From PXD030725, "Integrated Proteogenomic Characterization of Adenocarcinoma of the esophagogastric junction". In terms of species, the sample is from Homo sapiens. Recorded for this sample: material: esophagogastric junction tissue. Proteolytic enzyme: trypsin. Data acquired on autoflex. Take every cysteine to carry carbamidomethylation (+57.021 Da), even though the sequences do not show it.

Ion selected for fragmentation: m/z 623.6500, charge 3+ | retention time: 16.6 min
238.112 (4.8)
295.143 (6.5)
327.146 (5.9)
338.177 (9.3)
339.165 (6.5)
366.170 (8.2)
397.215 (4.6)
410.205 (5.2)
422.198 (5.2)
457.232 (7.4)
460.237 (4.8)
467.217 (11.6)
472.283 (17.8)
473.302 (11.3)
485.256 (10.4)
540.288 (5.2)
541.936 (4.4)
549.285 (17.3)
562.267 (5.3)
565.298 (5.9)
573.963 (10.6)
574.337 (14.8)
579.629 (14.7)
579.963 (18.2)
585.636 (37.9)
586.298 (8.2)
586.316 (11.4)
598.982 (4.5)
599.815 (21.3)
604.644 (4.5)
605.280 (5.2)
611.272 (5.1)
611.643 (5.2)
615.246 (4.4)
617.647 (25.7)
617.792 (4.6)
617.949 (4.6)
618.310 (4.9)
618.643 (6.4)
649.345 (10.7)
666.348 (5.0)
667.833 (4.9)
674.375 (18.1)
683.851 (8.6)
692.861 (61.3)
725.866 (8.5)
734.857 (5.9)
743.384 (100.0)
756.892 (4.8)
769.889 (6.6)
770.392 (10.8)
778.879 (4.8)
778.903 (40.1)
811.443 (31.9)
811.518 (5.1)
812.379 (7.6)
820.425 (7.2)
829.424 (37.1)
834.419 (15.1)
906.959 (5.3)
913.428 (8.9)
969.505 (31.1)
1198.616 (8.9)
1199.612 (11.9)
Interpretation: GGPTATSVTQGTHTTPVTR - 0.99
Explained intensity: 67%; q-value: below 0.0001; Protein: Mucin-5AC (MUC5AC, P98088); Organism: Homo sapiens; Order taken from the database: G11-T12, P16-R19
Peak annotations: 472.283: y4, 674.375: y6, 811.443: y7, 969.505: y9, 485.256: y9++, 549.285: y10++, 1198.616: y11, 599.815: y11++, 649.345: y12++, 692.861: y13++, 743.384: y14++, 778.903: y15++, 829.424: y16++, 585.636: y17+++, 604.644: y18+++, 397.215: y7-H2O++, 540.288: y10-H2O++, 683.851: y13-H2O++, 769.889: y15-H2O++, 770.392: y15-NH3++, 820.425: y16-H2O++, 295.143: b4-H2O, 366.170: b5-H2O, 467.217: b6-H2O, 617.647: parent-H2O+++, 1199.612: y11 iso1